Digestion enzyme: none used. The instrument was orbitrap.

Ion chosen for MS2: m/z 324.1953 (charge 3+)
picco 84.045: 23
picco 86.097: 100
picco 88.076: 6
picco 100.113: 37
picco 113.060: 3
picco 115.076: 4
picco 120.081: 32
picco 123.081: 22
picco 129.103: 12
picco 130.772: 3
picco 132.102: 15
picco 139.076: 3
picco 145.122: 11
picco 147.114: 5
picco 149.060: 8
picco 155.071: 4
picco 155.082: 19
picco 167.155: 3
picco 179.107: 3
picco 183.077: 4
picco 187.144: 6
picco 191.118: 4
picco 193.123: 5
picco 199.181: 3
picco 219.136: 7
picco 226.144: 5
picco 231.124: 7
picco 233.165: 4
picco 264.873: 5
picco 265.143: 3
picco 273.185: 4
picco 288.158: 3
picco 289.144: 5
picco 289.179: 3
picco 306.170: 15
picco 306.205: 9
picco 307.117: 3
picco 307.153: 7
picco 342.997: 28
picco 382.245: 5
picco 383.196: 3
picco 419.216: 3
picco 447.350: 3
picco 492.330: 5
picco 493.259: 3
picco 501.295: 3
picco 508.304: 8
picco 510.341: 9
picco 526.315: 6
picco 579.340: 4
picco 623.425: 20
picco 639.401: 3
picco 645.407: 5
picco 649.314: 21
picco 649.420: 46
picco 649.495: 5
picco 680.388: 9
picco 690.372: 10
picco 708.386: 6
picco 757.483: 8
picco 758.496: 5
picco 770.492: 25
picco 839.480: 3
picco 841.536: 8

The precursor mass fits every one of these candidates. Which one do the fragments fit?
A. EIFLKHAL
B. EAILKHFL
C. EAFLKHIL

Answer C: EAFLKHIL.

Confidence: very likely, 90%
Other candidates: EALFKHIL, long shot, 5%
Interpreted peaks (first sequence): [(84.045, "immonium E-H2O"), (86.097, "immonium L/I"), (120.081, "immonium F"), (132.102, "y1"), (183.077, "b2-H2O"), (382.245, "y3"), (492.330, "y4-H2O"), (510.341, "y4"), (526.315, "int FLKH"), (623.425, "y5"), (708.386, "b6-H2O"), (770.492, "y6"), (839.480, "b7"), (841.536, "y7")]